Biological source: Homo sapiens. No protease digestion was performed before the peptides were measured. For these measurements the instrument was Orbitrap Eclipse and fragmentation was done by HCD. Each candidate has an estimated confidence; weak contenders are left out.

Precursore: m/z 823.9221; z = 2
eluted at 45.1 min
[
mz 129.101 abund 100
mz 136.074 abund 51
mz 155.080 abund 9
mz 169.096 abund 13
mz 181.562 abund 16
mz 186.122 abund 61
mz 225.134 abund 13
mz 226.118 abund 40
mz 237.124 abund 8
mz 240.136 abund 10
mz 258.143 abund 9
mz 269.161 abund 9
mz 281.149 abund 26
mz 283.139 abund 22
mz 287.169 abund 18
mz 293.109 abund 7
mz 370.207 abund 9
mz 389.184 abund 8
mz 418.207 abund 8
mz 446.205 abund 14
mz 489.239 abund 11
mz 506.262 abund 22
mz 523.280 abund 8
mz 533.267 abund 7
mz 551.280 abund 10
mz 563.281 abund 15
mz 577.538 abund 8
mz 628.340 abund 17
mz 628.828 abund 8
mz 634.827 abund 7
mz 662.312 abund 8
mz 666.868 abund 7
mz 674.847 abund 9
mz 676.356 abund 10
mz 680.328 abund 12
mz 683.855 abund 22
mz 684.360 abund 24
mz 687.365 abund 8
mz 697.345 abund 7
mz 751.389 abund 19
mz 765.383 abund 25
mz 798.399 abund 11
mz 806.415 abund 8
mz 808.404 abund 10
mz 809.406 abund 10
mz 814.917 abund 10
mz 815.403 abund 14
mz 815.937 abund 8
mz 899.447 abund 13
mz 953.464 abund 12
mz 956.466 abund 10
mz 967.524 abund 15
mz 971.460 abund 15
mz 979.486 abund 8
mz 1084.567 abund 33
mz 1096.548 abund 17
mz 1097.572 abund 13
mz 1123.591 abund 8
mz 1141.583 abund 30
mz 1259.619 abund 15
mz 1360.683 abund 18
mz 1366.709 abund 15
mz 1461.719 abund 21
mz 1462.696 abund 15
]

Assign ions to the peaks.
281.149 → y2 +YV
506.262 → y4 +PQ
563.281 → y5 +G
676.356 → y6 +L
967.524 → y8 +KY
1096.548 → y9 +E
1259.619 → y10 +Y
1360.683 → y11 +T
1461.719 → y12 +T
186.122 → b2 +GK
287.169 → b3 +T
551.280 → b5 +TY
680.328 → b6 +E
808.404 → b7 +K
1084.567 → b9 +YL
1141.583 → b10 +G
1366.709 → b12 +PQ
683.855 → b12++
765.383 → b13++ +Y
489.239 → y4-NH3
169.096 → b2-NH3
269.161 → b3-H2O
370.207 → b4-H2O
533.267 → b5-H2O
662.312 → b6-H2O
953.464 → b8-H2O
1123.591 → b10-H2O
674.847 → b12-H2O++
814.917 → precursor-H2O++
815.403 → precursor-NH3++
155.080 → int. GP
226.118 → int. PQ
258.143 → int. EK
283.139 → int. GPQ
446.205 → int. GPQY
136.074 → Y immonium
684.360 → b12++ isotope
809.406 → b7 isotope

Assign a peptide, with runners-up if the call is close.
GKTTYEKYLGPQYV (0.99)

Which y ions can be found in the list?
y2, y4, y5, y6, y8, y9, y10, y11 and y12.